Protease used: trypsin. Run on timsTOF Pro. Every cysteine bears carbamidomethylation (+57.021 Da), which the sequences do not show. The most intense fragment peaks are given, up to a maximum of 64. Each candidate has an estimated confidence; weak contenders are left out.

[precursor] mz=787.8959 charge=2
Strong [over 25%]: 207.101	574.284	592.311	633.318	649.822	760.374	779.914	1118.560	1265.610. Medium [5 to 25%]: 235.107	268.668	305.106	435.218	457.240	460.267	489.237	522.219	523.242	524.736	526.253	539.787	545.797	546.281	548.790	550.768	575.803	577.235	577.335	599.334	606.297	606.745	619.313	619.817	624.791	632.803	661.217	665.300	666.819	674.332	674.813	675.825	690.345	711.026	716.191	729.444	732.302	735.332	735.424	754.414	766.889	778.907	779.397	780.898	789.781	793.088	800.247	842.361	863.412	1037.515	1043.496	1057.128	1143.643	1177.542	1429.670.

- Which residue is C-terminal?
  Lysine, K.

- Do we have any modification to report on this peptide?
  Yes. To report: deamidation on N3.

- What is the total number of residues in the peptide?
  Residue count: 12.

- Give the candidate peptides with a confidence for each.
  YLN[+0.9840]SWRPSLFYK
Estimated confidence: 0.95
Other possibilities: n/a

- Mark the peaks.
    649.822 y10^2+
  592.311 y9^2+
  633.318 b10^2+
  1118.560 b9
  1265.610 b10
  457.240 y3
  754.414 y6
  778.907 prec-H2O^2+
  548.790 y8^2+
  539.787 y8-H2O^2+
  779.397 prec-NH3^2+
  550.768 b9-H2O^2+
  624.791 b10-NH3^2+
  665.300 b5

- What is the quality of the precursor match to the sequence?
  The computed m/z is 787.9037; the error is therefore -9.9 ppm.

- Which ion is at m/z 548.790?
  m/z 548.790 is identified as y8^2+, representing the last 8 residues (WRPSLFYK), charge 2+.

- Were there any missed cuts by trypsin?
  Missed cleavages: none.